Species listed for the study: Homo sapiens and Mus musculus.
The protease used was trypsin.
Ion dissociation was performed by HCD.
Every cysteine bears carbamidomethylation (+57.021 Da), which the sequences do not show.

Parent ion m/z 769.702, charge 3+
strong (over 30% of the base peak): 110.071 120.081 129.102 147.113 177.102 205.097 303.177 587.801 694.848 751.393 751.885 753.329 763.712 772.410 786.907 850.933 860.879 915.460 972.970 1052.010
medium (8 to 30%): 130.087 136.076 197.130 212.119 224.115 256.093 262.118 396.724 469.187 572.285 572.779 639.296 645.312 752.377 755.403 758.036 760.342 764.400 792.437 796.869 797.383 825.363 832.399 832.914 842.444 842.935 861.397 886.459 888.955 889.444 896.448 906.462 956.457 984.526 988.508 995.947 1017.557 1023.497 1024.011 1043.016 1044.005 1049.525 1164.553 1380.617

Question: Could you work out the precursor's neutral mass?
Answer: Neutral mass: 2306.084 Da; formula: (m/z − 1.00728) × 3.

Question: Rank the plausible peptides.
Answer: GFGTDEQAIVDVVSNRSNDQR
Confidence in the match: almost certain, 99%
Next best: none in contention

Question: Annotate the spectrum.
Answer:
m/z 120.081: immonium F
m/z 177.102: a2
m/z 205.097: b2
m/z 262.118: b3
m/z 303.177: y2
m/z 587.801: y10^2
m/z 645.312: y11^2
m/z 694.848: y12^2
m/z 751.393: y13^2
m/z 786.907: y14^2
m/z 850.933: y15^2
m/z 906.462: y16-18^2
m/z 915.460: y16^2
m/z 972.970: y17^2
m/z 1023.497: y18^2
m/z 1052.010: y19^2

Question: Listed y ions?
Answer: y2, y10, y11, y12, y13, y14, y15, y16, y17, y18 and y19.

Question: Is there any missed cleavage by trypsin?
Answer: The enzyme failed to cut after R16, giving a count of 1.

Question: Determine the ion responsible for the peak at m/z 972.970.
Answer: m/z 972.970 represents y17^2, namely the last 17 residues (DEQAIVDVVSNRSNDQR), charge 2+.